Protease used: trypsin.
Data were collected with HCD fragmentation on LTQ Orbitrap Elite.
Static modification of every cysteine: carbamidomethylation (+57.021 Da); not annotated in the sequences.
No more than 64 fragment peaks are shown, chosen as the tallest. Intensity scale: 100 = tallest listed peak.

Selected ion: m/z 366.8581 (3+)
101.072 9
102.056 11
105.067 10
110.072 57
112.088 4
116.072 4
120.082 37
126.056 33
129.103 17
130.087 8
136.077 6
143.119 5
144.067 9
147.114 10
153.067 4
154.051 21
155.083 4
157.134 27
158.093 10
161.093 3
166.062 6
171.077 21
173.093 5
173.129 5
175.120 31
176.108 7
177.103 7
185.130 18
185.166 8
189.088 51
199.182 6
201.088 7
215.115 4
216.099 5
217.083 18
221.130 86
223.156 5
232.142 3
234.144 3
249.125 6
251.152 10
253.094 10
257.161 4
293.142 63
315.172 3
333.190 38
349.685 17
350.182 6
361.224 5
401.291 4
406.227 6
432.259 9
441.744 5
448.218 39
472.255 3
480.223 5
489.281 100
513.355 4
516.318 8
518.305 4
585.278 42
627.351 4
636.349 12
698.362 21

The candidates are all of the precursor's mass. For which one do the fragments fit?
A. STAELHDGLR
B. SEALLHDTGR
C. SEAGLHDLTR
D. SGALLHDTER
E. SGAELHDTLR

B, that is, SEALLHDTGR. Series b and y, matched ions: 2 for A, 11 for B, 4 for C, 2 for D and 2 for E.

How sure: 0.99
Peaks accounted for: imm. E = 102.056, imm. H = 110.072, imm. R-NH3 = 112.088, int. AL-CO = 157.134, y1-NH3 = 158.093, int. EA-CO = 173.093, y1 = 175.120, int. AL = 185.130, a2 = 189.088, int. EA = 201.088, y2-NH3 = 215.115, y4-NH3^2 = 216.099, b2 = 217.083, int. LH-CO = 223.156, y2 = 232.142, int. LH = 251.152, int. HD = 253.094, y5^2 = 293.142, y3 = 333.190, y6^2 = 349.685, y7^2 = 406.227, y8^2 = 441.744, y4 = 448.218, y5 = 585.278, y6 = 698.362